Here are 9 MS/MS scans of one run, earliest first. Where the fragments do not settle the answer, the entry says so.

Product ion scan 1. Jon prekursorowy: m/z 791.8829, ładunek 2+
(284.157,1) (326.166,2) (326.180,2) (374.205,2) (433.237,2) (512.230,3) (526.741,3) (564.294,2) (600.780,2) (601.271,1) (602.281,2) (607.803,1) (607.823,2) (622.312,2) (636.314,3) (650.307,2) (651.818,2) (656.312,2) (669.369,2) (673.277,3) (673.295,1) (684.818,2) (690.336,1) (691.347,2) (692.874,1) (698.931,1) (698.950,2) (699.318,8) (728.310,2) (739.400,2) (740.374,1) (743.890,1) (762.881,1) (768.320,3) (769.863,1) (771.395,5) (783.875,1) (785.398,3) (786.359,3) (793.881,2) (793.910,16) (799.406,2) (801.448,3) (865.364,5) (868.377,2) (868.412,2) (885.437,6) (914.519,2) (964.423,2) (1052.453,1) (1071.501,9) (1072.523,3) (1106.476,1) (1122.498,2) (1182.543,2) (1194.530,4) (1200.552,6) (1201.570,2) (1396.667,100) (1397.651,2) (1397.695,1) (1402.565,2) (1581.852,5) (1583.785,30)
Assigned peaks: 669.369 y(6), 885.437 y(8) +SE, 1071.501 y(10) +GE, 1200.552 y(11) +E, 600.780 y(11)²⁺, 650.307 y(12)²⁺ +V, 1396.667 y(13) +P, 284.157 b(3) +SVP, 868.412 y(8)-NH3, 1182.543 y(11)-H2O, 690.336 y(13)-NH3²⁺, 512.230 int PVEGE
Rank 1: SVPVEGESEH[Carbamidomethyl]VSAAK
Reliability: doubtful
Alternatives: SVPVEGESEHVSAAK[Carbamidomethyl] (doubtful)
Too few site-determining ions to place the modification firmly.
Neutral mass: 1581.751 Da

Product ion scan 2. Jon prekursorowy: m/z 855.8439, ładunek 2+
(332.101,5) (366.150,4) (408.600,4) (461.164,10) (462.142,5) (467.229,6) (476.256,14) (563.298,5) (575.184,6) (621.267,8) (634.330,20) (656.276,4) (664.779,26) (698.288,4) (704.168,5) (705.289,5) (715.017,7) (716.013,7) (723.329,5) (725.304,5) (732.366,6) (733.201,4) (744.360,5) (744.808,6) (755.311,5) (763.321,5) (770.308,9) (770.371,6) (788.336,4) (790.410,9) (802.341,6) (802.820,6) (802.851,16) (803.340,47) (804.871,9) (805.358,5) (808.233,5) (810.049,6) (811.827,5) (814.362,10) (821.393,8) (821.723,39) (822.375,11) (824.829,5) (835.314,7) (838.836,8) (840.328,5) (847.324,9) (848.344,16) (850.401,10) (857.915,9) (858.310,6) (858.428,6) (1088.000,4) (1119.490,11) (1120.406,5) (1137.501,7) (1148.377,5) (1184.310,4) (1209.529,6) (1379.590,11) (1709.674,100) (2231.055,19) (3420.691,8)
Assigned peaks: 476.256 y(4), 563.298 y(5) +S, 634.330 y(6) +A, 850.401 y(8) +SE, 1379.590 y(13), 770.308 y(14)²⁺ +C[Carbamidomethyl], 332.101 b(3) +[Carbamidomethyl]-GGC[Carbamidomethyl], 575.184 b(5) +QD, 1148.377 b(11), 1119.490 y(11)-NH3, 847.324 precursor-NH3²⁺
Rank 1: [Carbamidomethyl]-GGC[Carbamidomethyl]QDGNDSEASGPFR
Reliability: tentative
Alternatives: none in contention
Neutral mass: 1709.673 Da

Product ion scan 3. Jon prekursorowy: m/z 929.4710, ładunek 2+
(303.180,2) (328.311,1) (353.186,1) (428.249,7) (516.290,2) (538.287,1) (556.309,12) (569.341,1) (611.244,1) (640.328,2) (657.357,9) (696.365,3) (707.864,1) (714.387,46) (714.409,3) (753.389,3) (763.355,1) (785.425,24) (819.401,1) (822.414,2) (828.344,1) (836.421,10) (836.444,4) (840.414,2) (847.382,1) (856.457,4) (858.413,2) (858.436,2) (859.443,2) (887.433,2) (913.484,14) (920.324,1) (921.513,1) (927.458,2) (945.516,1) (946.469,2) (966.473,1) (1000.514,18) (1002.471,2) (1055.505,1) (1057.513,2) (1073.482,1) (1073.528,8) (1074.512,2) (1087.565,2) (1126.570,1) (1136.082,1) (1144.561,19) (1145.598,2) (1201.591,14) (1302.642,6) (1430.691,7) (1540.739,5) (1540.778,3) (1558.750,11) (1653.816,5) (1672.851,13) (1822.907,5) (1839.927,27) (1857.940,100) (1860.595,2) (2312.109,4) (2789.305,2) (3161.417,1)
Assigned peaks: 303.180 y(2) +QR, 516.290 y(4) +NV, 785.425 y(7) +APT, 856.457 y(8) +A, 913.484 y(9) +G, 1000.514 y(10) +S, 1087.565 y(11) +S, 1201.591 y(13) +GG, 1302.642 y(14) +T, 1430.691 y(15) +Q, 1558.750 y(16) +Q, 836.421 y(17)²⁺ +L, 428.249 b(4), 556.309 b(5) +Q, 657.357 b(6) +T, 714.387 b(7) +G, 858.436 b(9) +GS, 1002.471 b(11) +SG, 1073.528 b(12) +A, 1144.561 b(13) +A, 1540.739 y(16)-H2O, 1653.816 y(17)-H2O, 640.328 b(6)-NH3, 696.365 b(7)-H2O, 753.389 b(8)-H2O, 840.414 b(9)-H2O, 927.458 b(10)-H2O, 1055.505 b(12)-H2O, 1857.940 precursor, 859.443 b(9)+i
Rank 1: SVLQQTGGSSGAAPTNVQR
Reliability: confident
Alternatives: none in contention
Chemical formula: C75H128N26O29
Mass error: -3.6 ppm
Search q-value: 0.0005
Neutral mass: 1856.927 Da

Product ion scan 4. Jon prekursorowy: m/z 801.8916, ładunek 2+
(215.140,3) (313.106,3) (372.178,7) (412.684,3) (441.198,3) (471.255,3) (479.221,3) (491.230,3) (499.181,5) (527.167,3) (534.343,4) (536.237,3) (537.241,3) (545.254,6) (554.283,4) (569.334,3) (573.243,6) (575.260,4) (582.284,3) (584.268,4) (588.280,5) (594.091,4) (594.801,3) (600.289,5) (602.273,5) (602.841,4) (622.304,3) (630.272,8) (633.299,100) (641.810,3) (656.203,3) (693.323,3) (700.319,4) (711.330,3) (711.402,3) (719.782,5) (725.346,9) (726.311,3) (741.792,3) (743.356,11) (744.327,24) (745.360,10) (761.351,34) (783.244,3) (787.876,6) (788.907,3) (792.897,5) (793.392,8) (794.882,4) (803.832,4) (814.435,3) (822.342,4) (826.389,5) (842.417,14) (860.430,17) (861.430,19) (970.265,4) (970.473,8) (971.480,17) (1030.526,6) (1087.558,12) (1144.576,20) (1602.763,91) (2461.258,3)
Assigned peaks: 479.221 y(4), 633.299 y(6) +PG, 761.351 y(7) +Q, 860.430 y(8) +V, 1030.526 y(10) +GL, 1087.558 y(11) +G, 1144.576 y(12) +G, 745.360 y(15)²⁺ +EES, 372.178 b(3) +LEE, 573.243 b(6) +SGG, 630.272 b(7) +G, 743.356 b(8) +L, 842.417 b(9) +V, 970.473 b(10) +Q, 744.327 y(7)-NH3, 441.198 b(4)-H2O, 725.346 b(8)-H2O, 215.140 a(2), 545.254 a(6), 602.273 a(7), 792.897 precursor-H2O²⁺, 793.392 precursor-NH3²⁺, 1602.763 precursor, 861.430 y(8)+i
Rank 1: LEESGGGLVQPGGSM[Carbamidomethyl]K
Reliability: leaning
Alternatives: none in contention
Neutral mass: 1601.769 Da

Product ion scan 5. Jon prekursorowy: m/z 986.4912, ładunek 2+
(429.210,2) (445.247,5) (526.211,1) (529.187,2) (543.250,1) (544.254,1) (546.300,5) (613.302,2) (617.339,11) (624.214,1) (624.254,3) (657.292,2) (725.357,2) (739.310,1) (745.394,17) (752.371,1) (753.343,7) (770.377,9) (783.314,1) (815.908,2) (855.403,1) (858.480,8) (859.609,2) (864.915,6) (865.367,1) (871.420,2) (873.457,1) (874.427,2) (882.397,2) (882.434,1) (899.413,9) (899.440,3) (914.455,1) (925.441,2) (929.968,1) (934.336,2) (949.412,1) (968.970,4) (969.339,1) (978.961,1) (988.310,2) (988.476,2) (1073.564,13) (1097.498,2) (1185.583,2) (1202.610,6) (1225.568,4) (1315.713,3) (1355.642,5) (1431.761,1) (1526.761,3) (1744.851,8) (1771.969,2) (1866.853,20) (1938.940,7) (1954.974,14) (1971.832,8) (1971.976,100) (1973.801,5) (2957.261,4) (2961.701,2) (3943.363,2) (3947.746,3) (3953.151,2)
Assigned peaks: 445.247 y(4), 546.300 y(5) +T, 617.339 y(6) +A, 745.394 y(7) +Q, 858.480 y(8) +L, 1073.564 y(10) +SQ, 1202.610 y(11) +E, 1315.713 y(12) +L, 815.908 y(15)²⁺ +SNN, 1744.851 y(16) +N, 429.210 b(4), 543.250 b(5) +N, 657.292 b(6) +N, 770.377 b(7) +L, 899.413 b(8) +E, 1355.642 b(12), 1185.583 y(11)-NH3, 1526.761 y(14)-NH3, 752.371 b(7)-H2O, 753.343 b(7)-NH3, 882.397 b(8)-NH3, 1097.498 b(10)-NH3, 871.420 a(8), 1971.976 precursor
Rank 1: [Carbamidomethyl]-GINSNNLESQLQATQAAR
Reliability: leaning
Alternatives: none in contention
Neutral mass: 1970.968 Da

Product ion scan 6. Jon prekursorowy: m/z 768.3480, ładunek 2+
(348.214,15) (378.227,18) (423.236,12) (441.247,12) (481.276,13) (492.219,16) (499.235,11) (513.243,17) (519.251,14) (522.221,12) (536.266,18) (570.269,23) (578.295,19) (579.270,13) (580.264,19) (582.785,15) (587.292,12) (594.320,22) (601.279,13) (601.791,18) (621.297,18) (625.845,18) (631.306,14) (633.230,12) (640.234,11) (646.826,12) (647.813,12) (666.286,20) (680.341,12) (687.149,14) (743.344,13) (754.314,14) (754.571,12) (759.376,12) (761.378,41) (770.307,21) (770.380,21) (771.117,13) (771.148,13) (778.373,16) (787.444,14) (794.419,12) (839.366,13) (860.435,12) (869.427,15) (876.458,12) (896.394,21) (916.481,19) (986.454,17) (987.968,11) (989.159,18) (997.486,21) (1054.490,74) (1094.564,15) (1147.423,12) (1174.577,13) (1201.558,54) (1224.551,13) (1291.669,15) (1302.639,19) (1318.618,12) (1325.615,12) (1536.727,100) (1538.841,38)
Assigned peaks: 839.366 y(8), 513.243 b(4), 869.427 b(8), 997.486 b(9) +Q, 499.235 b(9)²⁺, 1054.490 b(10) +G, 1201.558 b(11) +F, 601.279 b(11)²⁺
Rank 1: FLHDPSATQGFVGC[Carbamidomethyl]
Reliability: leaning
Alternatives: none in contention
Neutral mass: 1534.681 Da

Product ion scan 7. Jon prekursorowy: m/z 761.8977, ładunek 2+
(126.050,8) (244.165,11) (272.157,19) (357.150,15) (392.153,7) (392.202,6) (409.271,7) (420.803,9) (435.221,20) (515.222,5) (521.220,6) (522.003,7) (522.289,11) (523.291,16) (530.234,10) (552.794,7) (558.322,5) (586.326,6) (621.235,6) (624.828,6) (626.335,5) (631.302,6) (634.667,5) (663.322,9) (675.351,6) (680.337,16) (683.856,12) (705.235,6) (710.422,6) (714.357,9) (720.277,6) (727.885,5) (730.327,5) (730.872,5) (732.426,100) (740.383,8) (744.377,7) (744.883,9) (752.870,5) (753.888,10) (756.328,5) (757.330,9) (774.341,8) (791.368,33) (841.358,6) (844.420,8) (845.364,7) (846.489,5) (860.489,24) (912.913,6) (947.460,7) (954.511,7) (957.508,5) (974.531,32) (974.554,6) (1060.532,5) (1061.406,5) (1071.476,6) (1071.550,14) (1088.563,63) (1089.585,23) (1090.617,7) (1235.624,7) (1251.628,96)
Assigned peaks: 522.289 y(4), 732.426 y(6) +PI, 860.489 y(7) +Q, 974.531 y(8) +N, 1088.563 y(9) +N, 1251.628 y(10) +Y, 272.157 b(2) +[Carbamidomethyl]-TL, 435.221 b(3) +Y, 663.322 b(5) +NN, 791.368 b(6) +Q, 957.508 y(8)-NH3, 1071.550 y(9)-NH3, 774.341 b(6)-NH3, 244.165 a(2), 357.150 int NNQ, 392.153 int YNN
Rank 1: [Carbamidomethyl]-TLYNNQPIDFLK
Reliability: tentative
Alternatives: none in contention
Neutral mass: 1521.781 Da

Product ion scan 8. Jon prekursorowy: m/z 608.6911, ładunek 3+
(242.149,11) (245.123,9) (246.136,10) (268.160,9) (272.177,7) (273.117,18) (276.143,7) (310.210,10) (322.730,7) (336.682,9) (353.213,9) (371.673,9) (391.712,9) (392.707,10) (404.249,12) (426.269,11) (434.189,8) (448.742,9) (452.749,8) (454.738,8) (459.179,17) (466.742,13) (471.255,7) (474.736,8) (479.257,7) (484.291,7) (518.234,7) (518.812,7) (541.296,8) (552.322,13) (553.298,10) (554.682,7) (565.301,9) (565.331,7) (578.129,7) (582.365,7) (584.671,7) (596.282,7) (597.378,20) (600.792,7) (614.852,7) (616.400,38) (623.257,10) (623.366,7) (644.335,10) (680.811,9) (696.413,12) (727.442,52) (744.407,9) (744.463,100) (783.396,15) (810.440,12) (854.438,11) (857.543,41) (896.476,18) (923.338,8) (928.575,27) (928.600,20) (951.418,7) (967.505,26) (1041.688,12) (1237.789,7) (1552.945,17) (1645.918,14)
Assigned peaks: 404.249 y(4), 616.400 y(6) +VL, 744.463 y(7) +Q, 857.543 y(8) +I, 928.575 y(9) +A, 1237.789 y(12) +PVL, 273.117 b(2) +[Carbamidomethyl]-SQ, 459.179 b(4) +AD, 783.396 b(7) +KPV, 896.476 b(8) +L, 448.742 b(8)²⁺, 967.505 b(9) +A, 727.442 y(7)-NH3, 245.123 a(2), 242.149 int IQ, 310.210 int PVL, 426.269 int LAIQ
Rank 1: [Carbamidomethyl]-SQADKPVLAIQVLGTVK
Reliability: leaning
Alternatives: none in contention
Neutral mass: 1823.051 Da

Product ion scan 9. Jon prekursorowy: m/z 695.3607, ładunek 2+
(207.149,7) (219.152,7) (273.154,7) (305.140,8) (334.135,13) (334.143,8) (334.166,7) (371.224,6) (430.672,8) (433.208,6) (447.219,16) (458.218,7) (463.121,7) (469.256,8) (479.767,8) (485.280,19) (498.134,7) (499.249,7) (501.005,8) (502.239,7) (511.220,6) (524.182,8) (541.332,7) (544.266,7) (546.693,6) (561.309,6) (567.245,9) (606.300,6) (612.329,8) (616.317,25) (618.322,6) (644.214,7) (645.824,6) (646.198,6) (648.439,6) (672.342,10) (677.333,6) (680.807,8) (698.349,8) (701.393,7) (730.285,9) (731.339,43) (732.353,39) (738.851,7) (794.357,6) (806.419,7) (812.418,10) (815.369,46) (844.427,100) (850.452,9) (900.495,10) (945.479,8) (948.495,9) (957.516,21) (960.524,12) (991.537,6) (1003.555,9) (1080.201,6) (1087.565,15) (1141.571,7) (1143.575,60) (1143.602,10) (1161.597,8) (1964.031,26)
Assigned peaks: 485.280 y(4), 616.317 y(5) +M, 731.339 y(6) +D, 844.427 y(7) +L, 957.516 y(8) +L, 1143.575 y(10) +GE, 645.824 y(11)²⁺ +F, 433.208 b(4), 219.152 a(2), 334.135 int FGE, 447.219 int FGEL
Rank 1: VFGELLDMPNVR
Reliability: confident
Alternatives: none in contention
Chemical formula: C62H100N16O18S
Mass error: -3.9 ppm
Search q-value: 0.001
Neutral mass: 1388.707 Da

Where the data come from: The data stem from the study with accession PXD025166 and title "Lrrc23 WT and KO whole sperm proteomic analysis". The biological source of the sample is Mus musculus. Sample details: material: sperm; genotype: wild type; extract: urea lysate, trypsin digest. Protease: trypsin. Which instrument? timsTOF Pro.